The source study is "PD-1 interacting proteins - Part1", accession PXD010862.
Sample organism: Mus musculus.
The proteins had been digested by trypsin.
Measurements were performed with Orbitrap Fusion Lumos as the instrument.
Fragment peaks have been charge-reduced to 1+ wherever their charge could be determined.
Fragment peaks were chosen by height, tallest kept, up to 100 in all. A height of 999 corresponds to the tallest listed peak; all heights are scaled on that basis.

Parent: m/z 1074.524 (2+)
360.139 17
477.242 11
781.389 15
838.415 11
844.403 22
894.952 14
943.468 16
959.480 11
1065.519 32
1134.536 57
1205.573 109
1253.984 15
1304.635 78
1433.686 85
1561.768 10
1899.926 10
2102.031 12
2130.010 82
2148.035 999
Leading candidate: TEELNKEVASNS[+27.9949]ELVQSSR
Confidence in the match: possible
Other possibilities: TEELNKEVAS[+27.9949]NSELVQSSR - possible
Positional isomers that this scan does not fully resolve.
Measured neutral mass: 2147.033 Da
Interpreted peaks, taking the likeliest candidate: 360.139 (b3) | 477.242 (y4) | 781.389 (y14^2+) | 838.415 (y15^2+) | 844.403 (b7) | 894.952 (y16^2+) | 943.468 (b8) | 959.480 (y17^2+) | 1065.519 (p-H2O^2+) | 1134.536 (y10) | 1205.573 (y11) | 1304.635 (y12) | 1433.686 (y13) | 1561.768 (y14) | 1899.926 (y17-H2O) | 2148.035 (p)